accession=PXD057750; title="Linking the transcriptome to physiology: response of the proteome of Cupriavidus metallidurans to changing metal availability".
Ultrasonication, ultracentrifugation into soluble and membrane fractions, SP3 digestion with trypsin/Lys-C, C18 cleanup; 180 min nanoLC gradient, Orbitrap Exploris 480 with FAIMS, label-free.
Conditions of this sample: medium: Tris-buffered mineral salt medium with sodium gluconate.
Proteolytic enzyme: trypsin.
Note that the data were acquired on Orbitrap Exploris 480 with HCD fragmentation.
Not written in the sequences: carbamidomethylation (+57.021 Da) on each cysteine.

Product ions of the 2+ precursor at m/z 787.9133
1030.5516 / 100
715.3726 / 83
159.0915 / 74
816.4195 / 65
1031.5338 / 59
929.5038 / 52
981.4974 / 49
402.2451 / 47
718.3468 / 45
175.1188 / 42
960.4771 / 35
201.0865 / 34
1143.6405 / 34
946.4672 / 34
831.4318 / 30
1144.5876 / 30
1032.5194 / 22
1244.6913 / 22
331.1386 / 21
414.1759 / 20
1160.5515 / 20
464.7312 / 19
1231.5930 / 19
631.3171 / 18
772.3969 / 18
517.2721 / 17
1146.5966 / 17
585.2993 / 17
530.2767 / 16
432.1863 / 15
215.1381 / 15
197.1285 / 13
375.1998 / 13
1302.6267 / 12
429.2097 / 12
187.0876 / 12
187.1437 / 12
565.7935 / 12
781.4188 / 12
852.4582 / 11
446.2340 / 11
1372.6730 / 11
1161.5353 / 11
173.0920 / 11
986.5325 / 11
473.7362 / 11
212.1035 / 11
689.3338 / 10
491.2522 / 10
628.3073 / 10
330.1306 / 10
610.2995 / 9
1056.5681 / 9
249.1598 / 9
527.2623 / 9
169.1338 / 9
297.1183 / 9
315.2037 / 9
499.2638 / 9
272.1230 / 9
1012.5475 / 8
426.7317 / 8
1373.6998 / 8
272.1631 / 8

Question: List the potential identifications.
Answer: {"SGWTLTLTPTDAGVR": "confident"}

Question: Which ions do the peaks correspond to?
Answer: W immonium 159.0915 | y1 175.1188 | int(TL-28) 187.1437 | int(TL-18) 197.1285 | int(TL) 215.1381 | b3 331.1386 | y4 402.2451 | b4-18 414.1759 | b4 432.1863 | y5-18 499.2638 | y5 517.2721 | b5-18 527.2623 | b6-18 628.3073 | y7 715.3726 | y8 816.4195 | y9 929.5038 | y10-18 1012.5475 | y10 1030.5516 | y11 1143.6405 | y12 1244.6913
Likely co-fragmented peptide: M(ox)NKGELVSAIAAEAELSNAAAER, 3+, precursor 787.73. Ions: y3 375.1998 | y4 446.2340 | y6 631.3171 | y7 718.3468 | y8 831.4318 | b9 946.4672 | y9 960.4771 | y11 1160.5515 | y12 1231.5930 | y13 1302.6267